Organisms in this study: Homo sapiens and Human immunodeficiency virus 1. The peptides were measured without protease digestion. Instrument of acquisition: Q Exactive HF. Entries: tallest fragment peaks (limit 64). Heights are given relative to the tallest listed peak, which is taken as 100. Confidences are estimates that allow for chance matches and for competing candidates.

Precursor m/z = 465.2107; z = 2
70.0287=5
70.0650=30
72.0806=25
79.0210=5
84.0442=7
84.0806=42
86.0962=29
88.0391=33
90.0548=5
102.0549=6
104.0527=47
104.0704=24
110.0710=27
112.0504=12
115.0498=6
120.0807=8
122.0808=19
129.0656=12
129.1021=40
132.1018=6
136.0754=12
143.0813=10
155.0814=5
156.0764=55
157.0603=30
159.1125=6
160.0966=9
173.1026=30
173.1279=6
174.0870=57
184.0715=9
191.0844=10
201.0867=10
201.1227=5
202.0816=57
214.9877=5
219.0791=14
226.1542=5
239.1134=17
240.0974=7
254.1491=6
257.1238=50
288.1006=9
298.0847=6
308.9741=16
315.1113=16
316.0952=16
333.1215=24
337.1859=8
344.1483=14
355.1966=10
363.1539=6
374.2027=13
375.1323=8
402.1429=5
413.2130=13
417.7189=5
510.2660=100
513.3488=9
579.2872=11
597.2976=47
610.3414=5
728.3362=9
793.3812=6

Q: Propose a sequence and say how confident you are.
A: NSMSPGVTH
Confidence in the match: 99%

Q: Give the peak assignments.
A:
- 156.0764: y1
- 257.1238: y2
- 413.2130: y4
- 510.2660: y5
- 597.2976: y6
- 728.3362: y7
- 202.0816: b2
- 333.1215: b3
- 239.1134: y2-H2O
- 579.2872: y6-H2O
- 184.0715: b2-H2O
- 315.1113: b3-H2O
- 316.0952: b3-NH3
- 402.1429: b4-H2O
- 174.0870: a2
- 155.0814: internal-PG
- 173.1279: internal-VT-CO
- 191.0844: internal-SM-CO
- 201.1227: internal-VT
- 219.0791: internal-SM
- 254.1491: internal-PGV
- 355.1966: internal-PGVT
- 70.0650: imm P
- 72.0806: imm V
- 104.0527: imm M
- 110.0710: imm H

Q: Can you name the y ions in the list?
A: y1, y2, y4, y5, y6 and y7.

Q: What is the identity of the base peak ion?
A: The identity of the m/z 510.2660 peak is y5: the last 5 residues (PGVTH), charge 1+.